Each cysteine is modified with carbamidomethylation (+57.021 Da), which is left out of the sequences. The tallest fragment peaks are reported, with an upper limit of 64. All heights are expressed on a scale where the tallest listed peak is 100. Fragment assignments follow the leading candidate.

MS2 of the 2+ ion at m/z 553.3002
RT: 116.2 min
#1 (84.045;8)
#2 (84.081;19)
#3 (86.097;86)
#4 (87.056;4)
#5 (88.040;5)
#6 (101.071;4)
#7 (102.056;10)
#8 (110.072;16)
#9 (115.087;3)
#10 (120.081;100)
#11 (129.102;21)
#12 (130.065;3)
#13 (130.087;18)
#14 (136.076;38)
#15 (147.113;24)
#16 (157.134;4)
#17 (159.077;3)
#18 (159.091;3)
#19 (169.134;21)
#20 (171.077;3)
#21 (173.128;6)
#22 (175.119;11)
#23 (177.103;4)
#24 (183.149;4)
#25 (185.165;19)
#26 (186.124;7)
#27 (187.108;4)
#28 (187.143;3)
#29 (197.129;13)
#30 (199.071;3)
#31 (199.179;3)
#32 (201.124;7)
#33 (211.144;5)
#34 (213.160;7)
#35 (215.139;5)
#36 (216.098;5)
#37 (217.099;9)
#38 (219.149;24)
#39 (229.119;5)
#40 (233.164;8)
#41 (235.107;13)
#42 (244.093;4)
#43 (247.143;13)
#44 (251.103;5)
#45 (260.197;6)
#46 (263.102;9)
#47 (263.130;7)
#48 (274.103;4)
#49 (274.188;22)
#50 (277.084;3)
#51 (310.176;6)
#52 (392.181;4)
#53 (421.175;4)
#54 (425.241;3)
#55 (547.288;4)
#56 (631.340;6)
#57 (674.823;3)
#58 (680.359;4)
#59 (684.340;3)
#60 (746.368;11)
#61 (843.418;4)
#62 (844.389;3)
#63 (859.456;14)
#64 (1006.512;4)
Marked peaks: 175.12 y1; 274.19 y2; 631.34 y5; 746.37 y6; 859.46 y7; 1006.51 y8; 247.14 b2; 219.15 a2; 201.12 internal LD-CO; 229.12 internal LD; 84.05 imm. E-H2O; 86.10 imm. L/I; 88.04 imm. D; 102.06 imm. E; 120.08 imm. F
Proposed sequence: VFLDEIDVR
Confidence: confident, 99%
Chemical formula: C50H80N12O16 | Error: +3.9 ppm | Explained intensity: 47% | Backbone bonds with an ion: 6 of 8 | Protein's organism: Caenorhabditis elegans | Residues whose order the peaks leave open: E5-D7

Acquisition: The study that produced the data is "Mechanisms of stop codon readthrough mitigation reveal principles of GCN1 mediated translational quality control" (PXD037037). Species listed for the study: Caenorhabditis elegans and Homo sapiens. Cleavage enzyme: trypsin. How were the spectra acquired? On Q Exactive HF, using HCD.